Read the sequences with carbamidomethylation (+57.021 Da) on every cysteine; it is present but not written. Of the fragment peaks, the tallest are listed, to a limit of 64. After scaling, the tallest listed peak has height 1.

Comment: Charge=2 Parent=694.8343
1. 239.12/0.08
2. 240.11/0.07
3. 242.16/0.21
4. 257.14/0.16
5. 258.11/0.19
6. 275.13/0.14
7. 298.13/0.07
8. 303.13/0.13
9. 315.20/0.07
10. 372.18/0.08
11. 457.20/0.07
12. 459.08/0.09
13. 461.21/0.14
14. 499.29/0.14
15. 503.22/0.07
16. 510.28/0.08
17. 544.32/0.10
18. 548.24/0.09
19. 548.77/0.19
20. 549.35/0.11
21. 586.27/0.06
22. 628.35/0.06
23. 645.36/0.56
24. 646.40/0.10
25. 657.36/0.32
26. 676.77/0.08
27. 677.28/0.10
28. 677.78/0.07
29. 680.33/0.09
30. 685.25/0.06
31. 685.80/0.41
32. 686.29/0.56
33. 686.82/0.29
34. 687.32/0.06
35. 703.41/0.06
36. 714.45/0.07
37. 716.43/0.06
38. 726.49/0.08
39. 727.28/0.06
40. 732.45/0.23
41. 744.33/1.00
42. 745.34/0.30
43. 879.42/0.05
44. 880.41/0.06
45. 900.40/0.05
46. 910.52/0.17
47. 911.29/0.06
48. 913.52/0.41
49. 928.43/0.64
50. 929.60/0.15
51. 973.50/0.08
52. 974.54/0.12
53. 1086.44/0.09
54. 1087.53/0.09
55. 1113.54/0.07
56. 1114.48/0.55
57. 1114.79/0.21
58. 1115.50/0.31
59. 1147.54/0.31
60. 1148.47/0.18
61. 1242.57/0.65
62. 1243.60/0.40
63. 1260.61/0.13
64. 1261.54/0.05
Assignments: 275.13 = y2 | 461.21 = y3 | 548.24 = y4 | 645.36 = y5 | 732.45 = y6 | 879.42 = y7 | 1147.54 = y10 | 242.16 = b2 | 510.28 = b5 | 657.36 = b6 | 744.33 = b7 | 928.43 = b9 | 1114.48 = b10 | 1242.57 = b11 | 257.14 = y2-18 | 258.11 = y2-17 | 628.35 = y5-17 | 714.45 = y6-18 | 726.49 = b7-18 | 910.52 = b9-18 | 716.43 = a7 | 900.40 = a9 | 686.29 = precursor-18^2 | 646.40 = y5 13C | 745.34 = b7 13C | 929.60 = b9 13C | 1148.47 = y10 13C | 1243.60 = b11 13C
Peptide matches:
- [+27.9949]-GRPGNFSPSWQK (good, 85%)
Modified residues: formylation on the N-terminus | Chemical formula: C62H89N19O18 | Error: -6.7 ppm | Intensity explained: 64% | Order taken from the database: G1-R2, P3-N5

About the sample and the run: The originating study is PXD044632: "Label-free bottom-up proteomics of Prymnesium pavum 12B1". organism=Prymnesium parvum. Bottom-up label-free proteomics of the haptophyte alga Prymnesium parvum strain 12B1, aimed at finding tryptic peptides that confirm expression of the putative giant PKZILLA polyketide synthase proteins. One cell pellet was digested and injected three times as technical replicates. Sample conditions: strain: 12B1; material: lyophilized cell pellet; extract: tryptic peptides (urea/SDS lysate). Digestion of the proteins employed trypsin. The spectra come from Orbitrap Fusion, and fragmentation was by CID. MS2 resolution: low (0.5 m/z tolerance).